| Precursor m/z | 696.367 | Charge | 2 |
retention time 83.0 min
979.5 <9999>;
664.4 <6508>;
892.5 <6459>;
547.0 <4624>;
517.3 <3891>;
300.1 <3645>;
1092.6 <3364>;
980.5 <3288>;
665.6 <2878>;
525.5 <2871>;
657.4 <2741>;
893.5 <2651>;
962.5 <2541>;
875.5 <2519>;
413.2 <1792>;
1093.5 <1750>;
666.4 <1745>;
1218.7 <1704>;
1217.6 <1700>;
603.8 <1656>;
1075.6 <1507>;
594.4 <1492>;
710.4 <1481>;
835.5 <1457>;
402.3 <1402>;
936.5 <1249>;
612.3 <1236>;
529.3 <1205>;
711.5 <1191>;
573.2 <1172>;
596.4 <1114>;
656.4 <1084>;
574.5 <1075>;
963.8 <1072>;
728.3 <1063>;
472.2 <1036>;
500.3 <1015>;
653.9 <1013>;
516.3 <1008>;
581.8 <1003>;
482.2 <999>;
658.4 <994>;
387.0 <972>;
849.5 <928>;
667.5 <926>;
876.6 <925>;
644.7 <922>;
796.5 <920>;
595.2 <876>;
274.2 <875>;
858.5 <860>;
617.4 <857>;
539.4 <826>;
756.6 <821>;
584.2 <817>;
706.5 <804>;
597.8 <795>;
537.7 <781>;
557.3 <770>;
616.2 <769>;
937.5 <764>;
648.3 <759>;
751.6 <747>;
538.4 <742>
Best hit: DAILSGK[Carbamyl]FDQVR - 0.90
Modifications: carbamylation on K7
Elemental formula: C60H98N18O20
Monoisotopic mass: 1390.7205 Da
Intensity explained: 65%
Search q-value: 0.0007
Residues the ladder does not order: D1-I3
Fragment ions:
979.5 <9999> = y8;
664.4 <6508> = y5;
892.5 <6459> = y7;
547.0 <4624> = y9 2+;
517.3 <3891> = y4;
300.1 <3645> = b3;
1092.6 <3364> = y9;
980.5 <3288> = y8 M+1;
665.6 <2878> = y5 M+1;
525.5 <2871> = ?;
657.4 <2741> = ?;
893.5 <2651> = y7 M+1;
962.5 <2541> = y8-NH3 or a9;
875.5 <2519> = b8;
413.2 <1792> = b4;
1093.5 <1750> = y9 M+1;
666.4 <1745> = ?;
1218.7 <1704> = ?;
1217.6 <1700> = b11;
603.8 <1656> = ?;
1075.6 <1507> = y9-NH3;
594.4 <1492> = ?;
710.4 <1481> = b7-H2O;
835.5 <1457> = y6;
402.3 <1402> = y3;
936.5 <1249> = ?;
612.3 <1236> = ?;
529.3 <1205> = a6;
711.5 <1191> = ?;
573.2 <1172> = ?;
596.4 <1114> = ?;
656.4 <1084> = ?;
574.5 <1075> = ?;
963.8 <1072> = ?;
728.3 <1063> = b7;
472.2 <1036> = a5;
500.3 <1015> = b5;
653.9 <1013> = ?;
516.3 <1008> = ?;
581.8 <1003> = ?;
482.2 <999> = ?;
658.4 <994> = ?;
387.0 <972> = ?;
849.5 <928> = ?;
667.5 <926> = ?;
876.6 <925> = b8 M+1;
644.7 <922> = ?;
796.5 <920> = ?;
595.2 <876> = ?;
274.2 <875> = y2;
858.5 <860> = b8-NH3;
617.4 <857> = ?;
539.4 <826> = b6-H2O;
756.6 <821> = ?;
584.2 <817> = ?;
706.5 <804> = ?;
597.8 <795> = ?;
537.7 <781> = y9-H2O 2+;
557.3 <770> = b6;
616.2 <769> = ?;
937.5 <764> = ?;
648.3 <759> = ?;
751.6 <747> = ?;
538.4 <742> = ?

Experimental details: Species listed for the study: Triticum aestivum and [Pennisetum] glaucum subsp. monodii. The sample: extract: total protein, SDS-PAGE pre-fractionated, in-gel tryptic digest. Protein digestion was performed with trypsin. The peptide ions were fragmented by CID; the mass spectrometer was LTQ Orbitrap Elite. The fragment scans are low resolution (about ±0.5 m/z).